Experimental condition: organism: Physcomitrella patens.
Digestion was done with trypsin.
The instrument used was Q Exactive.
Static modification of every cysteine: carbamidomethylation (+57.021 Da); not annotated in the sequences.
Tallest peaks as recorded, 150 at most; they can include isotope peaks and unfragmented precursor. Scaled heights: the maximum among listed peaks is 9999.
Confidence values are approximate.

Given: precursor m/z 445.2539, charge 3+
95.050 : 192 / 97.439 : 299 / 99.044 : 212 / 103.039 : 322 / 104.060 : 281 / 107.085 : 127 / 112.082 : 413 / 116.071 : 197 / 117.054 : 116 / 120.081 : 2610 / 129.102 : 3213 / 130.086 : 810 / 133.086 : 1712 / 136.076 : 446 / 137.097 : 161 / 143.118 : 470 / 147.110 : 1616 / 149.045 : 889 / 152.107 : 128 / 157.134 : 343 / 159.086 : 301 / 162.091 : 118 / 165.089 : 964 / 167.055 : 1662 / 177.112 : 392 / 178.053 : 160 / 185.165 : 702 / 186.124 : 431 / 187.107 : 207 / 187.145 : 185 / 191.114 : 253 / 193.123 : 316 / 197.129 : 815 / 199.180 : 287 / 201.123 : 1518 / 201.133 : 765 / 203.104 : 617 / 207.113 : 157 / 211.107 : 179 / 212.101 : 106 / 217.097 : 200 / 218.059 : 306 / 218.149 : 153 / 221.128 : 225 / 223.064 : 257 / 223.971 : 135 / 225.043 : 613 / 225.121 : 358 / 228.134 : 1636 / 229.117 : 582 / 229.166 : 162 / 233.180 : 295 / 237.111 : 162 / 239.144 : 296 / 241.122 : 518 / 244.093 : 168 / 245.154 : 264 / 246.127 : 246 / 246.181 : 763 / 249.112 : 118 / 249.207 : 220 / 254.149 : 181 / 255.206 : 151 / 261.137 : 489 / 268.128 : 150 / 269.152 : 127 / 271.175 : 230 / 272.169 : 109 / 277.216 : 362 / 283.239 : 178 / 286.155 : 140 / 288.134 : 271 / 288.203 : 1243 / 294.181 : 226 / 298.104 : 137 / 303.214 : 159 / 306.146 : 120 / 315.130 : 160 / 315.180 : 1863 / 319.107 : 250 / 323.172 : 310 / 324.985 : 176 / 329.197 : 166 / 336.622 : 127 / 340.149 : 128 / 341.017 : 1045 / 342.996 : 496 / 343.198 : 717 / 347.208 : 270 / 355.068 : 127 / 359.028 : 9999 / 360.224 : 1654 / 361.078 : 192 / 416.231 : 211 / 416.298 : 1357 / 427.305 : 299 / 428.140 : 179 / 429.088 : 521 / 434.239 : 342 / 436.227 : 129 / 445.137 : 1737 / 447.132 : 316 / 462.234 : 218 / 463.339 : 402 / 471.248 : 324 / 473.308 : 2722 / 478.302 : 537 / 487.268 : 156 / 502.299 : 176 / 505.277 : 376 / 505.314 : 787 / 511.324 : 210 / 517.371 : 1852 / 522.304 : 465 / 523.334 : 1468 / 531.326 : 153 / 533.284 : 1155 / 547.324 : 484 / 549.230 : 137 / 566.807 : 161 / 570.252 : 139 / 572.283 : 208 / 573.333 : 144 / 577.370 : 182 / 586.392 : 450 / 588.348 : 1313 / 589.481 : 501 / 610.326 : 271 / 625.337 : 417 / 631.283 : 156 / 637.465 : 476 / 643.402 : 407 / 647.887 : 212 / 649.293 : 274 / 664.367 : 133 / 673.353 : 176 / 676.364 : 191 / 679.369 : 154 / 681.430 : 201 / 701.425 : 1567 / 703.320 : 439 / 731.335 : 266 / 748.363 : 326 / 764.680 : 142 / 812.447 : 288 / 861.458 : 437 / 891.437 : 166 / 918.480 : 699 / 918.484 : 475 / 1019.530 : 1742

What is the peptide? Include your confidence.
AKFSAQDIINVK
Estimated confidence: 99%

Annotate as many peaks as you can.
y1 +K at 147.110, y2 +V at 246.181, y3 +N at 360.224, y4 +I at 473.308, y5 +I at 586.392, y6 +D at 701.425, b3 +AKF at 347.208, b4 +S at 434.239, b5 +A at 505.277, b7 +QD at 748.363, y1-18 at 129.102, y1-17 at 130.086, y3-17 at 343.198, y7-17 at 812.447, b3-18 at 329.197, b4-18 at 416.231, b5-18 at 487.268, b7-17 at 731.335, FSA-18 internal at 288.134, FSA internal at 306.146, AQD internal at 315.130, immonium F at 120.081

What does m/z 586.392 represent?
The ion y5 accounts for m/z 586.392: the last 5 residues (IINVK), charge 1+.

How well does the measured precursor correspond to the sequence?
The error is -0.2 ppm relative to the theoretical m/z of 445.2540.